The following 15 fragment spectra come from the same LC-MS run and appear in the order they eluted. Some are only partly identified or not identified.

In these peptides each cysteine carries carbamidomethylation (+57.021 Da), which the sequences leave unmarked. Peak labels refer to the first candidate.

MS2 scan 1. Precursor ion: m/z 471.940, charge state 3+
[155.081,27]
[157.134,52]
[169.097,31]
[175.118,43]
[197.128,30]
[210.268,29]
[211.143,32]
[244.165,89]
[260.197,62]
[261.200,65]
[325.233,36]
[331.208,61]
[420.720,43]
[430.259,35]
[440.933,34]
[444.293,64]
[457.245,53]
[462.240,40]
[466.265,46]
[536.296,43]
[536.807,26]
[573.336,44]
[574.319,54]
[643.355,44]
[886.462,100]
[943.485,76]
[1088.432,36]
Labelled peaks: no ion series assigned
Interpretation: unidentified

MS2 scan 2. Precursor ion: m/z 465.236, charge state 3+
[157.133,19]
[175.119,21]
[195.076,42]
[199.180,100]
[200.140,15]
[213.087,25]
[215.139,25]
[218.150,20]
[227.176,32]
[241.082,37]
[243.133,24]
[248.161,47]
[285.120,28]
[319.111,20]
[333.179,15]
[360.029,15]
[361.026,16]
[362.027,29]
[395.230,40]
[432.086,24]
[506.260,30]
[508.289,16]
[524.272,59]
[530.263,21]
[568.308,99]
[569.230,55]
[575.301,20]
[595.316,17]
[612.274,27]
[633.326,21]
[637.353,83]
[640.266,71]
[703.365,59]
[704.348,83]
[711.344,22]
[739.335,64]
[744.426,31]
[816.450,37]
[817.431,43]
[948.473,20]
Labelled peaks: 248.161: y2+; 395.230: y3+; 524.272: y4+; 637.353: y5+; 568.308: y10++; 506.260: y4-H2O+; 241.082: b2-H2O+; 569.230: b5-H2O+; 285.120: b5-H2O++; 640.266: b6-H2O+; 739.335: b7-H2O+; 215.139: internal-IE-CO; 243.133: internal-IE
Interpretation: EEGDRAVIEFTK, probability 90%

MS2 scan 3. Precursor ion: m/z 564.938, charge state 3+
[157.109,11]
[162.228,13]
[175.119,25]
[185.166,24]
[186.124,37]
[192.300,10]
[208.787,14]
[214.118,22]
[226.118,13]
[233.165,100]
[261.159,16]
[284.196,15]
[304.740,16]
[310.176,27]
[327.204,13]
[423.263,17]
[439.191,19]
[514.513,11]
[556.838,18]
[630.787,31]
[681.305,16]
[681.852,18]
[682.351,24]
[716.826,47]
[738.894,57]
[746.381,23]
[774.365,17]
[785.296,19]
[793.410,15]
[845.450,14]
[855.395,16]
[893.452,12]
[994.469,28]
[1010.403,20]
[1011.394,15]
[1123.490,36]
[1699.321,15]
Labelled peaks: 310.176: y2+; 423.263: y3+; 994.469: y8+; 1123.490: y9+; 630.787: y10++; 681.305: y11++; 716.826: y12++; 261.159: b2+; 233.165: a2+; 439.191: internal-ATHE
Interpretation: FIATHECDAPQIYK, probability 95%

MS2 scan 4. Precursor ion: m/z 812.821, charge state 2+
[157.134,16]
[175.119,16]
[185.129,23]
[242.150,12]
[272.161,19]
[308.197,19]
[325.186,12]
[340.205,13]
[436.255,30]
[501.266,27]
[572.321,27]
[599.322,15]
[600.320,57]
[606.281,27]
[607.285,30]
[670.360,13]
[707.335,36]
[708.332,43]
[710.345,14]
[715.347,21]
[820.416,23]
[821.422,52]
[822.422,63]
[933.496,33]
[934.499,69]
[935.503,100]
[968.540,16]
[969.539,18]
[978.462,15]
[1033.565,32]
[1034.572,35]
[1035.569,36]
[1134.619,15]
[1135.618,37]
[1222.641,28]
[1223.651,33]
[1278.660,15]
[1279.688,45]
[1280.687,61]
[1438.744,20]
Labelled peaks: no ion series assigned
Interpretation: unknown

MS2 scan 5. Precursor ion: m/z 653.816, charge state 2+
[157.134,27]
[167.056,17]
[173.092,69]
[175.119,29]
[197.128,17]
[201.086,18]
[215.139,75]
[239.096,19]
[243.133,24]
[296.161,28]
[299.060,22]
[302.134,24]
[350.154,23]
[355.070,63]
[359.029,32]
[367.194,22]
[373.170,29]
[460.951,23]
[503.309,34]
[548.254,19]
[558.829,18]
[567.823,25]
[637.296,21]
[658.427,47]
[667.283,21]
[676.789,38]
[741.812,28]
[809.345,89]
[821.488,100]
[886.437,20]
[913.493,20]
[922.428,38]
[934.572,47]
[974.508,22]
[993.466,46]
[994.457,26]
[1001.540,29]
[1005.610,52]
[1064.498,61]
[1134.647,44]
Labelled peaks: no ion series assigned
Interpretation: no reliable match
Some peaks fit a peptide that may have been co-isolated: TAEALYEIIKR (2+), giving 173.092: b2+; 175.119: y1+; 302.134: b3+; 373.170: b4+; 658.427: y5+; 821.488: y6+; 934.572: y7+; 1005.610: y8+; 1134.647: y9+

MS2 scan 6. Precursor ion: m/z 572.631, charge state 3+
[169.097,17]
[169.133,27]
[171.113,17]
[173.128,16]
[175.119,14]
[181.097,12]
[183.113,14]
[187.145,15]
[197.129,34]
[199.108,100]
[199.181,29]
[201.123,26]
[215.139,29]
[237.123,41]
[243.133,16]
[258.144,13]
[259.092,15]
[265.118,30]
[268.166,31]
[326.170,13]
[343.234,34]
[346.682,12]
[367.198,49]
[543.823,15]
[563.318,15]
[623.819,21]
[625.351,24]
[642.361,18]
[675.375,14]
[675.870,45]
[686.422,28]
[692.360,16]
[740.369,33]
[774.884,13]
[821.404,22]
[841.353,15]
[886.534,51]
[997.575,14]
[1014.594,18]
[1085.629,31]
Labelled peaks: no ion series assigned
Interpretation: not identified

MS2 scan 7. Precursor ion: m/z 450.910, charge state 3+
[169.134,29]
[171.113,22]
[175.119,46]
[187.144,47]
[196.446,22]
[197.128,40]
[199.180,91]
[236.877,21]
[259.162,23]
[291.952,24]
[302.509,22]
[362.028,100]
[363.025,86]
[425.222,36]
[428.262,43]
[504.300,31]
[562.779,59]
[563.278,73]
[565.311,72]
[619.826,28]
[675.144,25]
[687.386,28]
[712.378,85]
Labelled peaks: no ion series assigned
Interpretation: no confident match

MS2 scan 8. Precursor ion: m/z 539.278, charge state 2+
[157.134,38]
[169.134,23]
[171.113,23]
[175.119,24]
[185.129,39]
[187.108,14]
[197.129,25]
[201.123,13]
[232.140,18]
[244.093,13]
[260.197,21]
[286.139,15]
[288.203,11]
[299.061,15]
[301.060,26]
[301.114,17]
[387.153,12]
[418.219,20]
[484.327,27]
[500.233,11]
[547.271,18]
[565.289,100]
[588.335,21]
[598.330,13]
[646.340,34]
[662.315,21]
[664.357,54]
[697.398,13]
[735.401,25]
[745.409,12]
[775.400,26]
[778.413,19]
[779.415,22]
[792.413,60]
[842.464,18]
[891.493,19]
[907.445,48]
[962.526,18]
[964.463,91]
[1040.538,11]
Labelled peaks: no ion series assigned
Interpretation: unidentified
Some peaks fit a peptide that may have been co-isolated: KFEEAGIPVVGDDIK (3+), giving 260.197: y2+; 547.271: y5+; 646.340: y6+; 662.315: b6+; 745.409: y7+; 775.400: b7+; 842.464: y8+

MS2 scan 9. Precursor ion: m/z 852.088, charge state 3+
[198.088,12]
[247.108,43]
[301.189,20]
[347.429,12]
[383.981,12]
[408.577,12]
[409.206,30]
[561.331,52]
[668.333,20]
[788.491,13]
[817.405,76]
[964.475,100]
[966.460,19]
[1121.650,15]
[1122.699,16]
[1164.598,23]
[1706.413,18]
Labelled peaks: no ion series assigned
Interpretation: no peptide assigned

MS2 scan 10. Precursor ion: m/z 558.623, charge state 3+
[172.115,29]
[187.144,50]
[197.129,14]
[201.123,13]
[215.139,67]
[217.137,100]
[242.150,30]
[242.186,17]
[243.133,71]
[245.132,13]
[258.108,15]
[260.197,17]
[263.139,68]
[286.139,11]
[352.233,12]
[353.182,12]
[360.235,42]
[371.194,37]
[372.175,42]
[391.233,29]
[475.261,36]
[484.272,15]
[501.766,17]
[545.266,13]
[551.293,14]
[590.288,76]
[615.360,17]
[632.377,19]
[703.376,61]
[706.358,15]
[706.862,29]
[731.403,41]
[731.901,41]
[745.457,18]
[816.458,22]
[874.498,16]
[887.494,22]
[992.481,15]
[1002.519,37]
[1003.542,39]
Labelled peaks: no ion series assigned
Interpretation: not identified

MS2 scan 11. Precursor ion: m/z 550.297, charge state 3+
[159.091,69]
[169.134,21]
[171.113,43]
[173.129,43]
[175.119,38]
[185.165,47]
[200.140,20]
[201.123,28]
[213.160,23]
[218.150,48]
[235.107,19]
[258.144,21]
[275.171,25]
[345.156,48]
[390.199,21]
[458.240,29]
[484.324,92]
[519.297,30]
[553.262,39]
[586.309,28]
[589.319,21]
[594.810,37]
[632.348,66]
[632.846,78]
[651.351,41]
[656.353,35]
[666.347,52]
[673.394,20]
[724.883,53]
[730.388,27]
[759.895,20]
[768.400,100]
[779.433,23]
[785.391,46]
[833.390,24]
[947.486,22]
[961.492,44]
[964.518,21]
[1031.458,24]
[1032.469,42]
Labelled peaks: 218.150: y2+; 589.319: y5+; 833.390: y7+; 961.492: y8+; 594.810: y10++; 651.351: y11++; 724.883: y12++; 768.400: y13++; 201.123: b2+; 200.140: y2-H2O+; 759.895: y13-NH3++; 173.129: a2+
Interpretation: ISFLNLKEDLEEAK, probability 99%
Probably mixed in: TGWLVQGQLLYDQK (3+), giving 275.171: y2+; 345.156: b3+; 390.199: y3+; 458.240: b4+; 553.262: y4+; 666.347: y5+; 779.433: y6+

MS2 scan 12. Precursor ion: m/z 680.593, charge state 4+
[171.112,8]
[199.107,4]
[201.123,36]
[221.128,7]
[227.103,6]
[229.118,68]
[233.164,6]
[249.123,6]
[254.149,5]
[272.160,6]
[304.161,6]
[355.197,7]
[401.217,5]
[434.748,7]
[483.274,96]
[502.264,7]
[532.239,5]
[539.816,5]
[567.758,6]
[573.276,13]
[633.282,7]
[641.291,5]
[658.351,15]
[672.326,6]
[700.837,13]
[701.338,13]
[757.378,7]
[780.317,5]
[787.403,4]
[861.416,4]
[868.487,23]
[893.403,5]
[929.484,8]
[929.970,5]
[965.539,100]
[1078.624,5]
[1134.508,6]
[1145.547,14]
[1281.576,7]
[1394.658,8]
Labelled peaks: no ion series assigned
Interpretation: unknown

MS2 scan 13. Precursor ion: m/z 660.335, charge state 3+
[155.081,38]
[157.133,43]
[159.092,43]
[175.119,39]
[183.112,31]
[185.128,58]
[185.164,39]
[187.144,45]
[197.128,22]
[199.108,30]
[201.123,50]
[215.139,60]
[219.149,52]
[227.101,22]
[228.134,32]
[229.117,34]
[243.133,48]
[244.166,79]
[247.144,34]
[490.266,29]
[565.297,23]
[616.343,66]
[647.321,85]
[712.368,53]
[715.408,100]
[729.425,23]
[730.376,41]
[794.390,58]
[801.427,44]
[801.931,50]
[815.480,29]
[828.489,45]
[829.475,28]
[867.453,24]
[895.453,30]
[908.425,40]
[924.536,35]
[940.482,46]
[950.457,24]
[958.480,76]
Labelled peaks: 244.166: y2+; 647.321: y6+; 794.390: y7+; 908.425: y8+; 243.133: b2+; 730.376: b6+; 958.480: b8+; 565.297: b5-H2O+; 712.368: b6-H2O+; 940.482: b8-H2O+; 215.139: a2+
Interpretation: ELKPDFIDINFGCSVPK, probability 90%

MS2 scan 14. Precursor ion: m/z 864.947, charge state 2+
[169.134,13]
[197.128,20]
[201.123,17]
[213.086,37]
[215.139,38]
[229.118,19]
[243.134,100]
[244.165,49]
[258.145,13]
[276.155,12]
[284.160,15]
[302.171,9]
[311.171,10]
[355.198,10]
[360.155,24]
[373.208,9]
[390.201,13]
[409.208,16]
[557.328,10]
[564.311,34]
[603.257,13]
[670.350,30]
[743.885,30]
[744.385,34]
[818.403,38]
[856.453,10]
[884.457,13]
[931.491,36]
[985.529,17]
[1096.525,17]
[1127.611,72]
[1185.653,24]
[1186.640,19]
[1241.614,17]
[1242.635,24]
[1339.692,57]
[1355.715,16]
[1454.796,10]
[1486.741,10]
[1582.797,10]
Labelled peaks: no ion series assigned
Interpretation: no peptide assigned

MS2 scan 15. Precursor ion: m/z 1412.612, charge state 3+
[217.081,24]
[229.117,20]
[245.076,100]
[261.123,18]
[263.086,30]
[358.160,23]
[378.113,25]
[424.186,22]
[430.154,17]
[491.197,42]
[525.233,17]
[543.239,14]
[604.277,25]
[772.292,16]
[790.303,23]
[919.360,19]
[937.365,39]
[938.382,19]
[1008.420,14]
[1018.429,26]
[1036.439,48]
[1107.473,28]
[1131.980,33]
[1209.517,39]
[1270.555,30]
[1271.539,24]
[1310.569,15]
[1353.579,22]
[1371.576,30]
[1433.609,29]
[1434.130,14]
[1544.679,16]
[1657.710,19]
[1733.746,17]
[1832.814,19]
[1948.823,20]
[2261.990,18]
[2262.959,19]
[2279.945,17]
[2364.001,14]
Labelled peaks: 263.086: y2+; 378.113: y3+; 491.197: y4+; 604.277: y5+; 790.303: b8+; 937.365: b9+; 1036.439: b10+; 1107.473: b11+; 1270.555: b12+; 1371.576: b13+; 245.076: y2-H2O+; 2261.990: y19-NH3+; 772.292: b8-H2O+; 919.360: b9-H2O+; 1018.429: b10-H2O+; 1353.579: b13-H2O+; 217.081: internal-DT; 229.117: internal-LD; 261.123: internal-PY; 358.160: internal-LDE; 424.186: internal-PYY; 430.154: internal-DGQE; 525.233: internal-YTPY
Interpretation: GVDTCAGEFVAYTPYYYSSYERPYYTVDGQEILDED, probability 90%

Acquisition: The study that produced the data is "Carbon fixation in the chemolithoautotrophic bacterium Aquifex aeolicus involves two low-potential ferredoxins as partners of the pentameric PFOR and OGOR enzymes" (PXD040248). The material is from Aquifex aeolicus. The peptides result from digestion with trypsin. Spectra from Q Exactive, fragmentation method HCD.